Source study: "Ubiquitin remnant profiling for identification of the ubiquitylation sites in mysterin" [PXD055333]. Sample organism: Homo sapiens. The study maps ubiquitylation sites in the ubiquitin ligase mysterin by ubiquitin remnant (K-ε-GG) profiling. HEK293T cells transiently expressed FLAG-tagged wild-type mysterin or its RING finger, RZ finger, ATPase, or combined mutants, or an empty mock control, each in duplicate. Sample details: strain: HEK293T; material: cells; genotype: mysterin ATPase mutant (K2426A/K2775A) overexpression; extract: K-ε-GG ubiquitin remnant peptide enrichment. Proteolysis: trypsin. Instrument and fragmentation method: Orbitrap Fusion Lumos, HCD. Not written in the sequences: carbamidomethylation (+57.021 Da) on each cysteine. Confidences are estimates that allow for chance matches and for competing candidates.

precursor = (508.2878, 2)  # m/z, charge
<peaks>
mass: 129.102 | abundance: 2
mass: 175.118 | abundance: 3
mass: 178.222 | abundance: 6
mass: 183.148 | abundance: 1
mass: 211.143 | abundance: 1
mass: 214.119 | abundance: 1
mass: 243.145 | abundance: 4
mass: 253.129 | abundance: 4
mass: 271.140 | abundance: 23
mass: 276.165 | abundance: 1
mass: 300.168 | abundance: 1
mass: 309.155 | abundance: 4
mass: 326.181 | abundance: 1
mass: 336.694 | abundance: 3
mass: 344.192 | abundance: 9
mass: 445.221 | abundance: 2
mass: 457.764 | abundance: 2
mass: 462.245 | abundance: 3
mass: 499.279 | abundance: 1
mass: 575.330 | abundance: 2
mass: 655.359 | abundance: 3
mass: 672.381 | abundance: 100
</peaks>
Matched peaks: 175.118 = y1 | 276.165 = y2 | 462.245 = y3 | 575.330 = y4 | 672.381 = y5 | 336.694 = y5^2 | 457.764 = y6^2 | 344.192 = b2 | 445.221 = y3-NH3 | 655.359 = y5-NH3 | 326.181 = b2-H2O | 499.279 = parent-H2O^2 | 183.148 = internal PI-CO | 211.143 = internal PI | 300.168 = internal IW
Peptide call: TK[GG]PIWTR (very high)
PTMs: a diglycine remnant of ubiquitin on K2 | Elemental formula: C46H74N14O12 | Calculated monoisotopic mass: 1014.5611 Da | Neutral mass: 1014.561 Da | Stretches of unproven order: none